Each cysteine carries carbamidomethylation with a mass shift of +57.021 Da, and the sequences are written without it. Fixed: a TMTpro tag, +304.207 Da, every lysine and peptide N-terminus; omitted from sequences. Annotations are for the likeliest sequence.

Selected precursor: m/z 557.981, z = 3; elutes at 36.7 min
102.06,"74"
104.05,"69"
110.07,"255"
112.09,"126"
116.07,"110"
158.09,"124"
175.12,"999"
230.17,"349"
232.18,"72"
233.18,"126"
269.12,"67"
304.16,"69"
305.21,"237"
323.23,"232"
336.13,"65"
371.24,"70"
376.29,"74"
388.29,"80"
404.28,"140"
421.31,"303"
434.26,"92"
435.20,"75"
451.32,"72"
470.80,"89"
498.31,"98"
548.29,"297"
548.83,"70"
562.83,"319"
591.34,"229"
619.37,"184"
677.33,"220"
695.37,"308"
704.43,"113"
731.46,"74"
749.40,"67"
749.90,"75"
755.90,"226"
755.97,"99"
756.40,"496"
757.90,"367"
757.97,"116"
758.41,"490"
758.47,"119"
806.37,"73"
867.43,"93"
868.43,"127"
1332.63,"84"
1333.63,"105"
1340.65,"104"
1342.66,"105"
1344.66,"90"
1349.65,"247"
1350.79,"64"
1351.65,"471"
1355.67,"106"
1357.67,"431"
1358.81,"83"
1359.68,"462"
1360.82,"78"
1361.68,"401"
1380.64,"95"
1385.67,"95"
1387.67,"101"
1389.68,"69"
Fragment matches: y1 = 175.12; y2 = 304.16; y3 = 435.20; y4 = 548.29; y5 = 677.33; y6 = 806.37; b1 = 434.26; b3++ = 498.31; b4++ = 562.83; b5++ = 619.37; y1-NH3 = 158.09; E immonium = 102.06; M immonium = 104.05; R-NH3 immonium = 112.09; whole tag = 305.21
Suggested sequence: EKEELMER
Confidence: 99%
Elemental formula: C59[13C]14H124N14[15N]4O23S; Calculated mass: 1670.9159 Da; Share of listed intensity explained: 27%; Cleavages seen: 7 of 7; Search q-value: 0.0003; Measured neutral mass: 1670.921 Da

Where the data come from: Conditions of this sample: organism: Homo sapiens; influenza A virus; strain: A549; material: cells; fraction: F14. Cleaved with trypsin. MS/MS fragmentation: HCD.